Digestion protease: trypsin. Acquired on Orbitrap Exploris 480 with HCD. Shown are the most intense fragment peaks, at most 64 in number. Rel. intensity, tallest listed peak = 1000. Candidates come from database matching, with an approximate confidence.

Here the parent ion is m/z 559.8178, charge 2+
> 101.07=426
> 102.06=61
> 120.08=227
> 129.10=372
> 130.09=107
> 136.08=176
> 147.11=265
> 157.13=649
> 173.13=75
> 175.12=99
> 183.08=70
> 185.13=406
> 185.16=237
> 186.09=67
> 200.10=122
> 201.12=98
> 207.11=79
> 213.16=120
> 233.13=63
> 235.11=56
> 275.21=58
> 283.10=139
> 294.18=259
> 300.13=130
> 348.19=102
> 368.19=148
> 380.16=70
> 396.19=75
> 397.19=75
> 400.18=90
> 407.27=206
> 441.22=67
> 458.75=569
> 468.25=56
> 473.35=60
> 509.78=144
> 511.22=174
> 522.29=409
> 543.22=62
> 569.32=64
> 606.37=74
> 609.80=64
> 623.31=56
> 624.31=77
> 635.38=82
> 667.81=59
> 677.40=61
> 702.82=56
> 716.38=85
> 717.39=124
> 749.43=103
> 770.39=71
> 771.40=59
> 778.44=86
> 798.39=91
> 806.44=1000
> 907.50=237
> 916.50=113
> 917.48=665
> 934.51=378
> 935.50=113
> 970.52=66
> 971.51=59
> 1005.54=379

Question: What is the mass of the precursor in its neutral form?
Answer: It comes to 1117.621 Da, via (m/z − 1.00728) × 2.

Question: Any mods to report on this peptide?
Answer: Negative.

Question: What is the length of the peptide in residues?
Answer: Peptide length = 10 residues.

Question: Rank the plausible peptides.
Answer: LAQGNIDLFK
Confidence: 99%

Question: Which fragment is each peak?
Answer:
147.11	y1
294.18	y2
407.27	y3
522.29	y4
635.38	y5
749.43	y6
806.44	y7
934.51	y8
1005.54	y9
185.13	b2
129.10	y1-H2O
130.09	y1-NH3
916.50	y8-H2O
917.48	y8-NH3
458.75	y8-H2O++
157.13	a2
186.09	int QG
200.10	int AQ
300.13	int QGN
400.18	int GNID
101.07	imm. Q
120.08	imm. F